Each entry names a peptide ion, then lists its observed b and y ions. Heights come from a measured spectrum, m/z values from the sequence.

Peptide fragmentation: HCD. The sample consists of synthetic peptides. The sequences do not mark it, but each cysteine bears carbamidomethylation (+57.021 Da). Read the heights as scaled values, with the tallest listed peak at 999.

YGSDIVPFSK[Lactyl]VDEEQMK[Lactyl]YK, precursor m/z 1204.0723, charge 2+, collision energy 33
- 1772.841;665 = y13
- 1675.788;89 = y12
- 1528.720;198 = y11
- 1441.688;90 = y10
- 1241.572;240 = y9
- 1142.503;427 = y8
- 1027.476;215 = y7
- 898.434;213 = y6
- 886.924;98 = y13^2
- 769.391;175 = y5
- 641.333;158 = y4
- 536.235;277 = b5
- 510.292;217 = y3
- 423.151;999 = b4
- 310.176;147 = y2
- 308.124;181 = b3
- 221.092;263 = b2
- 147.113;74 = y1

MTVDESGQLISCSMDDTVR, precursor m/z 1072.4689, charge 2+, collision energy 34
- 1812.774;52 = y16
- 1568.704;209 = y14
- 1481.672;273 = y13
- 1296.592;308 = y11
- 1183.508;524 = y10
- 1070.424;999 = y9
- 983.392;202 = y8
- 848.345;55 = b8
- 823.361;122 = y7
- 736.329;56 = y6
- 605.289;69 = y5
- 490.262;222 = y4
- 447.191;98 = b4
- 375.235;265 = y3
- 274.187;72 = y2
- 233.095;133 = b2
- 175.119;545 = y1

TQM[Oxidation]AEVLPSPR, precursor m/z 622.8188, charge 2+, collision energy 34
- 1070.519;999 = b10
- 1015.524;370 = y9
- 868.489;550 = y8
- 797.452;309 = y7
- 789.381;136 = b7
- 668.409;440 = y6
- 569.341;375 = y5
- 456.257;715 = y4
- 448.186;94 = b4
- 377.149;130 = b3
- 272.172;546 = y2
- 230.114;476 = b2
- 175.119;858 = y1

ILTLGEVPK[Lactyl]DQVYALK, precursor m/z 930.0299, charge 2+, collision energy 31
- 1632.884;5 = y14
- 1531.837;19 = y13
- 1418.753;209 = y12
- 1361.731;67 = y11
- 1266.694;17 = b11
- 1232.688;216 = y10
- 1133.620;999 = y9
- 1036.567;72 = y8
- 836.451;75 = y7
- 726.440;65 = b7
- 721.424;98 = y6
- 681.369;32 = y11^2
- 633.851;40 = b11^2
- 627.371;83 = b6
- 593.366;73 = y5
- 567.314;171 = y9^2
- 518.787;43 = y8^2
- 512.308;16 = b9^2
- 498.329;71 = b5
- 494.297;224 = y4
- 441.307;26 = b4
- 331.234;71 = y3
- 328.223;324 = b3
- 260.197;71 = y2
- 227.175;416 = b2
- 147.113;196 = y1

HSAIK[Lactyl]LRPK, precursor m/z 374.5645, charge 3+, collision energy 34
- 826.551;183 = y6
- 713.467;802 = y5
- 609.336;107 = b5
- 513.351;999 = y4
- 488.290;50 = b8^2
- 409.219;359 = b4
- 400.267;318 = y3
- 296.135;603 = b3
- 244.166;358 = y2
- 225.098;810 = b2
- 147.113;449 = y1

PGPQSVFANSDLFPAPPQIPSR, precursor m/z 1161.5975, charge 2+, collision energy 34
- 1943.002;108 = y18
- 1855.970;58 = y17
- 1756.902;389 = y16
- 1609.833;251 = y15
- 1538.796;246 = y14
- 1424.753;250 = y13
- 1337.721;142 = y12
- 1222.694;381 = y11
- 1109.610;325 = y10
- 1100.501;64 = b11
- 962.542;999 = y9
- 898.442;48 = b9
- 865.489;112 = y8
- 794.452;943 = y7
- 784.399;67 = b8
- 713.362;117 = b7
- 697.399;141 = y6
- 566.293;73 = b6
- 472.288;83 = y4
- 467.225;177 = b5
- 380.193;573 = b4
- 359.204;463 = y3
- 252.134;57 = b3
- 175.119;196 = y1
- 155.081;164 = b2

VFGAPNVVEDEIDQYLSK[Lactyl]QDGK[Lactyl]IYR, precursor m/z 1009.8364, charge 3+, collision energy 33
- 1514.785;153 = y11
- 1385.658;129 = b13
- 1351.722;319 = y10
- 1270.631;112 = b12
- 1238.638;999 = y9
- 1157.547;218 = b11
- 1151.605;371 = y8
- 1028.505;149 = b10
- 1000.502;193 = y15^2
- 951.489;824 = y7
- 823.431;468 = y6
- 784.435;89 = b8
- 708.404;697 = y5
- 685.367;293 = b7
- 586.298;99 = b6
- 451.266;304 = y3
- 338.182;550 = y2
- 304.166;418 = b3
- 247.144;235 = b2
- 175.119;494 = y1

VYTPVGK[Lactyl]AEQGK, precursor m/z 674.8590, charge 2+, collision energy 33
- 1249.642;26 = y11
- 1086.579;299 = y10
- 985.531;999 = y9
- 888.483;272 = b8
- 888.479;272 = y8
- 789.410;756 = y7
- 732.389;70 = y6
- 543.793;193 = y10^2
- 532.273;205 = y5
- 493.269;594 = y9^2
- 461.239;90 = b4
- 461.235;90 = y4
- 444.745;22 = b8^2
- 444.743;22 = y8^2
- 395.209;5 = y7^2
- 364.187;152 = b3
- 332.193;90 = y3
- 263.139;550 = b2
- 204.134;88 = y2
- 147.113;31 = y1

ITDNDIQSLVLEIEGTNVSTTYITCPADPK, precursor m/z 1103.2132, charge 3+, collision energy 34
- 1064.508;301 = y9
- 901.445;283 = y8
- 788.361;339 = y7
- 559.236;200 = b5
- 527.282;632 = y5
- 244.166;999 = y2
- 215.139;240 = b2
- 147.113;290 = y1

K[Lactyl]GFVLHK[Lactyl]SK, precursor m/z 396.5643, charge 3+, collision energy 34
- 783.472;235 = y6
- 754.425;60 = b6
- 684.404;473 = y5
- 571.320;681 = y4
- 504.282;38 = b4
- 494.285;65 = y8^2
- 434.261;999 = y3
- 405.213;738 = b3
- 392.240;62 = y6^2
- 342.706;165 = y5^2
- 286.164;389 = y4^2
- 258.145;233 = b2
- 234.145;233 = y2
- 147.113;208 = y1

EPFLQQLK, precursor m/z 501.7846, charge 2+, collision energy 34
- 873.519;43 = y7
- 776.466;861 = y6
- 629.398;999 = y5
- 516.314;849 = y4
- 437.263;176 = y7^2
- 388.255;357 = y3
- 315.203;23 = y5^2
- 260.197;398 = y2
- 227.103;181 = b2
- 147.113;577 = y1